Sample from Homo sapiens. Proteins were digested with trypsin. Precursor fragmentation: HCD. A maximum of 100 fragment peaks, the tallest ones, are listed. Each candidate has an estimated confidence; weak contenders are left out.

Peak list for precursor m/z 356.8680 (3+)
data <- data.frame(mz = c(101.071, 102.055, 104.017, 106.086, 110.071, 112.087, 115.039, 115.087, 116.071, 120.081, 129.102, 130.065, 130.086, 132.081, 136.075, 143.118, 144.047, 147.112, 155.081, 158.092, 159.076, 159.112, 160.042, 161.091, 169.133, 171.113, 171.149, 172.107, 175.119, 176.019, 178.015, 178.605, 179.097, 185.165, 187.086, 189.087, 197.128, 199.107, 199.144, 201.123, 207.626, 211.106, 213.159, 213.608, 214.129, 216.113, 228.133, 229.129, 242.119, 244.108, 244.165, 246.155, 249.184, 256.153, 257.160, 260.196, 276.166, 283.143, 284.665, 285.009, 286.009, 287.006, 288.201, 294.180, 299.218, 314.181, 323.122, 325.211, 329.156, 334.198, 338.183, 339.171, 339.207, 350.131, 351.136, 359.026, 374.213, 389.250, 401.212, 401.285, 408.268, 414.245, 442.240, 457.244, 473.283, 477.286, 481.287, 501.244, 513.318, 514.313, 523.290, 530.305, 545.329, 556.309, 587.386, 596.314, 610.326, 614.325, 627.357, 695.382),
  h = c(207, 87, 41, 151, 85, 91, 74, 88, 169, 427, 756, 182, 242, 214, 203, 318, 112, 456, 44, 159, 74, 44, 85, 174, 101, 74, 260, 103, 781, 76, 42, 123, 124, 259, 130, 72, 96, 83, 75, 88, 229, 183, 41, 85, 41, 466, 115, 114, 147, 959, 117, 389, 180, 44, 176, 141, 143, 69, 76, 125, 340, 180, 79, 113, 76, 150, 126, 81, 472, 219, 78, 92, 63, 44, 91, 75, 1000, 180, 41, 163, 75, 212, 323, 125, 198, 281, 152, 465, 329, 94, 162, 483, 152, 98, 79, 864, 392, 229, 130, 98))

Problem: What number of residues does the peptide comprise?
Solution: Number of residues: 10.

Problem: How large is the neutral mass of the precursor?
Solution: 1067.582 Da, the result of (m/z minus 1.00728) times 3.

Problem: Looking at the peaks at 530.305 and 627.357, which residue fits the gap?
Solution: The gap amounts to 97.052; the matching residue is proline (P) at residue mass 97.053.

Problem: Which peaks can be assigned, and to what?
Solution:
ion	m/z
y1 +R	175.119
y2 +A	246.155
y3 +Q	374.213
y4 +V	473.283
y5 +G	530.305
y6 +P	627.357
y6++	314.181
y9++ +GRI	477.286
b3 +N[Deamidated]GR	329.156
b4 +I	442.240
b6 +PG	596.314
b7 +V	695.382
y1-NH3	158.092
y2-NH3	229.129
y3-NH3++	179.097
y6-NH3	610.326
a4	414.245
Imm-Q	101.071
Imm-R-NH3	112.087

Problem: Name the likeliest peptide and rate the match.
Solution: N[Deamidated]GRIPGVQAR, probability 0.99

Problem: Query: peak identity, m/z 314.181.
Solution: The m/z 314.181 peak is y6++, meaning the last 6 residues (PGVQAR), charge 2+.

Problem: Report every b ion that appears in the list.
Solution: b3, b4, b6 and b7.

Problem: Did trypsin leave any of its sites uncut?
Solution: It contains 1, located after R3.